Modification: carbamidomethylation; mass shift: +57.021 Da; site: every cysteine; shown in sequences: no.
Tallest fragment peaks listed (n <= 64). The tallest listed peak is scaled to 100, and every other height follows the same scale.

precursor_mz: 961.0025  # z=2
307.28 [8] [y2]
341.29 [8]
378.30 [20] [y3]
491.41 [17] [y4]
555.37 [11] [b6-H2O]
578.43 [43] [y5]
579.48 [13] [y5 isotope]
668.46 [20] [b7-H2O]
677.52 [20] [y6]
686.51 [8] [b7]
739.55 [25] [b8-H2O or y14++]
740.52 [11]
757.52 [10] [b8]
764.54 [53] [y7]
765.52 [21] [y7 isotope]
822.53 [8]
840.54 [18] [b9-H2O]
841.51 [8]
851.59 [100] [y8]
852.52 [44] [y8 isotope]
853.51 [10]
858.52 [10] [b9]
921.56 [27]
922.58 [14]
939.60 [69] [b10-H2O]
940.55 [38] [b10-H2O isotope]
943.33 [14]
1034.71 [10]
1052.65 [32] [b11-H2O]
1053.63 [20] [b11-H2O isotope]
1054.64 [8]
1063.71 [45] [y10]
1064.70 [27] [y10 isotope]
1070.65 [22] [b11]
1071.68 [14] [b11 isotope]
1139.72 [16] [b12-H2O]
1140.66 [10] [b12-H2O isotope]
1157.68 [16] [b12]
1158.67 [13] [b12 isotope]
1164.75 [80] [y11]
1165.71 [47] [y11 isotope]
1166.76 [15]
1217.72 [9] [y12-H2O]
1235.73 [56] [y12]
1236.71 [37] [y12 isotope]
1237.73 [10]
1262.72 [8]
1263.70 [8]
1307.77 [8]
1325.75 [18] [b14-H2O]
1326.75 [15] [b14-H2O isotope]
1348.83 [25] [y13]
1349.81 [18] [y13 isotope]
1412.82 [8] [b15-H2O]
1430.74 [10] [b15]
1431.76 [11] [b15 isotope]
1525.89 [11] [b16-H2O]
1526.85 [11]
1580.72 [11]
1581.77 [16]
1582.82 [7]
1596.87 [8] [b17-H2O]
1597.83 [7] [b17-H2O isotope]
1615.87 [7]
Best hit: GTIDGELATVISSVSLACK - high
Mods: only the fixed ones; Precursor mass error: +1.6 ppm; Share of listed intensity explained: 84%; Bond coverage: 11 of 18; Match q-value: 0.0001

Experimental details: Organism of origin: Chlamydomonas reinhardtii. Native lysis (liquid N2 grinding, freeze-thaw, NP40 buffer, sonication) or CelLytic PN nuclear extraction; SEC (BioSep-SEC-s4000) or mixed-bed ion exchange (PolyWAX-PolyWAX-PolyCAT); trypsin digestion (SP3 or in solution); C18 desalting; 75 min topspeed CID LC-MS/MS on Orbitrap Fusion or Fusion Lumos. Sample details: run type: fraction series; material: whole cells; fraction: 50. Digestion protease: trypsin. Peptides were fragmented with CID. Fragments were measured at unit resolution, so match them within 0.5 m/z.